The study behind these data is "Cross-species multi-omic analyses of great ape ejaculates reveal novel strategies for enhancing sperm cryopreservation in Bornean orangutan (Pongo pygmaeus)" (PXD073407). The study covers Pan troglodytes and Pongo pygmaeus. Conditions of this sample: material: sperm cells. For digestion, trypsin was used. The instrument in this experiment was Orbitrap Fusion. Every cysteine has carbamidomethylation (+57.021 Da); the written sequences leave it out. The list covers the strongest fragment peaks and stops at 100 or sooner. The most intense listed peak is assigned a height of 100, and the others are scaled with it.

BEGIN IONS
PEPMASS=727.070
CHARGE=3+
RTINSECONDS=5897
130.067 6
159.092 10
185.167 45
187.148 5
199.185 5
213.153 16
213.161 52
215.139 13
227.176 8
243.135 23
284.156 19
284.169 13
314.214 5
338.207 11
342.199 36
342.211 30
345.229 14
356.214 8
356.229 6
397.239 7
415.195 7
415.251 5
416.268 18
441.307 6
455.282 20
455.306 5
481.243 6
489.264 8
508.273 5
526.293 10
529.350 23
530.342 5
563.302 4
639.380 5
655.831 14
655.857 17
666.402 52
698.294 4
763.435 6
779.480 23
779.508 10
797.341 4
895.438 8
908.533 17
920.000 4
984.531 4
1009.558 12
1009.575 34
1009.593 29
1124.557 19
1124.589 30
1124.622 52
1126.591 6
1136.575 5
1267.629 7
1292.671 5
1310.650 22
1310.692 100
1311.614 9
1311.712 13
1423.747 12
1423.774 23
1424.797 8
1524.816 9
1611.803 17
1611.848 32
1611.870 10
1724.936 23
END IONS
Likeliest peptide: VLELISTIWDTELHIAGLR
Est. probability: 0.99
PTMs: none | Explained intensity: 59% | Backbone bonds with an ion: 15 of 18 | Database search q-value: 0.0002 | Measured neutral mass: 2178.188 Da
Peak identities:
- immonium W, 159.092
- a2, 185.167
- b2, 213.161
- internal TI, 215.139
- internal LI, 227.176
- internal LE, 243.135
- b3, 342.199
- y3, 345.229
- y4, 416.268
- b4, 455.282
- internal TELH, 481.243
- y5, 529.350
- y11++, 655.857
- y6, 666.402
- y7, 779.480
- y8, 908.533
- y9, 1009.575
- y10, 1124.622
- y11-H2O, 1292.671
- y11, 1310.692
- y12, 1423.774
- y13, 1524.816
- y14, 1611.848
- y15, 1724.936